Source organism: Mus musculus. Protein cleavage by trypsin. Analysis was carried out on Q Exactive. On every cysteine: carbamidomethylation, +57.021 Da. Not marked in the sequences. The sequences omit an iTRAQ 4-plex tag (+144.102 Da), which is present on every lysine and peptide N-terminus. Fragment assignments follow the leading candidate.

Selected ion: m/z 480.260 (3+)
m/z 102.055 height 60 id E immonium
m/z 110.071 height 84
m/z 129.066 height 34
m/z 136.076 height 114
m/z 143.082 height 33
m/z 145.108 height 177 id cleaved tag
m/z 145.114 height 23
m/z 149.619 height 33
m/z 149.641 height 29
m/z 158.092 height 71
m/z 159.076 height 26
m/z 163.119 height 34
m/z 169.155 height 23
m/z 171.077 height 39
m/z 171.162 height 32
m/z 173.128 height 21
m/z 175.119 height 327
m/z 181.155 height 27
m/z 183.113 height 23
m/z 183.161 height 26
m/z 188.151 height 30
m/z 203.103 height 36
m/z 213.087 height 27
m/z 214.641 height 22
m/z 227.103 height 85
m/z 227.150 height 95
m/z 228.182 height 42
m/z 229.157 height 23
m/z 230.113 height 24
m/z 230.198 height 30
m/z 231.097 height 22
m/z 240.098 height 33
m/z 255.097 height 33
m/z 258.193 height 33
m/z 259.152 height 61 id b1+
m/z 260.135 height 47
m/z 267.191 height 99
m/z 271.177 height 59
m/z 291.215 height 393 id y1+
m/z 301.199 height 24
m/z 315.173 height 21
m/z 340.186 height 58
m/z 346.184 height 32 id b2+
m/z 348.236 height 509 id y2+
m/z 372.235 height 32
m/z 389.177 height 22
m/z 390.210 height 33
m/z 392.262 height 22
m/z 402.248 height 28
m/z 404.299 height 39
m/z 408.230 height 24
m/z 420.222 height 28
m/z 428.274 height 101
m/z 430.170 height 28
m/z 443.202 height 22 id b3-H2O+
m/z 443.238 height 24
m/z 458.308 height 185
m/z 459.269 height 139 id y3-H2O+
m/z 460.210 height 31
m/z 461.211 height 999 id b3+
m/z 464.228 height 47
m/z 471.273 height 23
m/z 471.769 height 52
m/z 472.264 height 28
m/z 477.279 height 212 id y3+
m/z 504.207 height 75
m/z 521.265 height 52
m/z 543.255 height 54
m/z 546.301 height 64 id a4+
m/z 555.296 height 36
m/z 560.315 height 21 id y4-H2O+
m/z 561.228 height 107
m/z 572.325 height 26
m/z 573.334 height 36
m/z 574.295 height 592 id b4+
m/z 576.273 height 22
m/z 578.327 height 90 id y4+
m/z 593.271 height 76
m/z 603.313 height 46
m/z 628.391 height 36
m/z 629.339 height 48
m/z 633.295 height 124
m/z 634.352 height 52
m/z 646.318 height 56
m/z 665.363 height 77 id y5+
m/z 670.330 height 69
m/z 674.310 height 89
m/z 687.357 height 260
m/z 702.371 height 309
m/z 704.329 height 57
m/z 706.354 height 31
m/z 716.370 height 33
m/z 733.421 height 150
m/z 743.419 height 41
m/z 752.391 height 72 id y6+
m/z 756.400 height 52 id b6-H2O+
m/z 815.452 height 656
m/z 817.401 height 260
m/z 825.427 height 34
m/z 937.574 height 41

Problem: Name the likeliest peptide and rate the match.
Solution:
1) NSDILSSTEGK, 0.99

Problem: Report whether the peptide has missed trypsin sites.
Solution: No missed sites.

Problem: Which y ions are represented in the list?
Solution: y1, y2, y3, y4, y5 and y6.